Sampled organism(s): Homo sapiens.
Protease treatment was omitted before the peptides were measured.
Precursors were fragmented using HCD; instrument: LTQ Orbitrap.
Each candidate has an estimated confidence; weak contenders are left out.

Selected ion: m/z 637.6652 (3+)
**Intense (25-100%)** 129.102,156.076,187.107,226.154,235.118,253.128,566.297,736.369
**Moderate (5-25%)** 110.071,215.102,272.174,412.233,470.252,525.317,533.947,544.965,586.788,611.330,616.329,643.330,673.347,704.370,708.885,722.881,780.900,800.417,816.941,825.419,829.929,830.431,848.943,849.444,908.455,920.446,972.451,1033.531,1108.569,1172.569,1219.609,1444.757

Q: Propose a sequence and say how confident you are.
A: DVPKWISIM[+15.9949]TERSVPH
Match confidence: 99%

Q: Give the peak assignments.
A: 156.076 (y1), 253.128 (y2), 825.419 (y7), 972.451 (y8), 1172.569 (y10), 586.788 (y10 2+), 643.330 (y11 2+), 736.369 (y12 2+), 800.417 (y13 2+), 533.947 (y13 3+), 848.943 (y14 2+), 566.297 (y14 3+), 215.102 (b2), 829.929 (b14 2+), 235.118 (y2-H2O), 908.455 (y8-CH4SO), 1108.569 (y10-CH4SO), 611.330 (y11-CH4SO 2+), 704.370 (y12-CH4SO 2+), 816.941 (y14-CH4SO 2+), 187.107 (a2), 616.329 (parent-CH4SO 3+), 226.154 (internal-PK), 412.233 (internal-PKW), 525.317 (internal-PKWI), 110.071 (H immonium), 830.431 (b14 2+ M+1), 849.444 (y14 2+ M+1)